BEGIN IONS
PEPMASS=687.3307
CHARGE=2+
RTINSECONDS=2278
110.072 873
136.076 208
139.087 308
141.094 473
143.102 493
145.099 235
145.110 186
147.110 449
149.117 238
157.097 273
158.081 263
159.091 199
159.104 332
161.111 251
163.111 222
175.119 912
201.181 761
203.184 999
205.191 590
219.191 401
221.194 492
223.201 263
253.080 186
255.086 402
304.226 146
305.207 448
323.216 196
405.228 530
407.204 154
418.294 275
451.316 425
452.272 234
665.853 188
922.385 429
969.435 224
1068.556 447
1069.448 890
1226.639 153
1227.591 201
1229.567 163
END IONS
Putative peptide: (itraq8)-FGQC(cam)GDVMR
Probability: 50%
Measured neutral mass: 1372.647 Da
Peak assignments: 175.119 (y1) | 405.228 (y3) | 922.385 (y8) | 969.435 (b6)

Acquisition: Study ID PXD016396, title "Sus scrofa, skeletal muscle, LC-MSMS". The analysed material came from Sus scrofa domesticus. Recorded for this sample: run type: fraction series; strain: Duroc x Landrace x Large White crossbred; material: longissimus dorsi skeletal muscle; multiplexed diets: control (1.31% lysine), lysine deficiency (0.83% lysine), lysine rescue, pooled reference; fraction: 14. Enzyme: trypsin. Instrument used: Orbitrap Fusion. Fragmentation used: HCD.